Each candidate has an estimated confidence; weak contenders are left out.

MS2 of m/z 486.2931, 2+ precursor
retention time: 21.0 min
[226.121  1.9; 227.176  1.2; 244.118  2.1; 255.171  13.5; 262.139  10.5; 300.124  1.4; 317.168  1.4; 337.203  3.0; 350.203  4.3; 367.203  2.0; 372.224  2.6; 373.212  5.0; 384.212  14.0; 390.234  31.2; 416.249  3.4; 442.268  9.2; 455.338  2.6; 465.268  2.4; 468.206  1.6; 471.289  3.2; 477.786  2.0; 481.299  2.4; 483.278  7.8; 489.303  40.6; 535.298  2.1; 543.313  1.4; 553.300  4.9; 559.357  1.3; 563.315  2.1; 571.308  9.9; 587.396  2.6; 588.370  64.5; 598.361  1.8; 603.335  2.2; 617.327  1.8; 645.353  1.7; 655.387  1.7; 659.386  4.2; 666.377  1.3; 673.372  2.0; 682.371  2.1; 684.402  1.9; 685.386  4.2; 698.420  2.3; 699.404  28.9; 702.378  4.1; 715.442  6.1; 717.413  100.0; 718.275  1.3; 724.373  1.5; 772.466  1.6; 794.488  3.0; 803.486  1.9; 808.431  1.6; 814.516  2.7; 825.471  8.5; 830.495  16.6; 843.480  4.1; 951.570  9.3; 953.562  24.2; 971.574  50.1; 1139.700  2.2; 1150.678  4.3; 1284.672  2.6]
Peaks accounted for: 227.176 a_2; 255.171 b_2; 262.139 y_2; 350.203 y_6-H2O 2+; 372.224 y_3-H2O; 384.212 b_3; 390.234 y_3; 442.268 internal-VVKD; 465.268 b_4-H2O; 471.289 y_4-H2O; 483.278 b_4; 489.303 y_4; 588.370 y_5; 699.404 y_6-H2O; 717.413 y_6; 825.471 b_7; 830.495 y_7; 971.574 p
Possible sequences: {"(+27.99)-ILEVVKDK": "very likely, 85%"}
Modifications: formylation on the N-terminus; Molecular formula: C44H78N10O14; Calculated monoisotopic mass: 970.5699 Da; Matched intensity: 73%; Bonds covered: 7 of 7; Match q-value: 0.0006; Protein: Cytochrome c oxidase subunit 5A, mitochondrial (Cox5a, P12787); Position in protein: 104-111

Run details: The sample under study is from Mus musculus. The sample: extract: BONCAT-labelled protein enrichment (DBCO beads). The peptides result from digestion with trypsin. Tandem mass spectra were obtained on timsTOF Pro.